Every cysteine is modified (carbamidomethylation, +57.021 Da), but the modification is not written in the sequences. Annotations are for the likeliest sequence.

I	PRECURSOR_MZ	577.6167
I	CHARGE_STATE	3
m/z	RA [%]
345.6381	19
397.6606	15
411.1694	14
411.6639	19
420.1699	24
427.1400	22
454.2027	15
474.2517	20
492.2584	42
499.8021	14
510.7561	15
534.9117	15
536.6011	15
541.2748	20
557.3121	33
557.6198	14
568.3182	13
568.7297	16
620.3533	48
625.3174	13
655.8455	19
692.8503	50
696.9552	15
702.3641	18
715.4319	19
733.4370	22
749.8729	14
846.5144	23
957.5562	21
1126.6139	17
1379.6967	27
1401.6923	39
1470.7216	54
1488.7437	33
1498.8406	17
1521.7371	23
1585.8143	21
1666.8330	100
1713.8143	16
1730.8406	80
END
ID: no reliable match
Measured neutral mass: 1729.828 Da

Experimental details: Source species: Mus musculus. Sample conditions: material: sperm from caudal epididymis; time: 8 weeks old; multiplexed genotypes: Tmem232 knockout and wild type. Protein cleavage by trypsin. The data come from timsTOF Pro. Where isotope peaks gave a fragment's charge, it was converted to its singly charged m/z.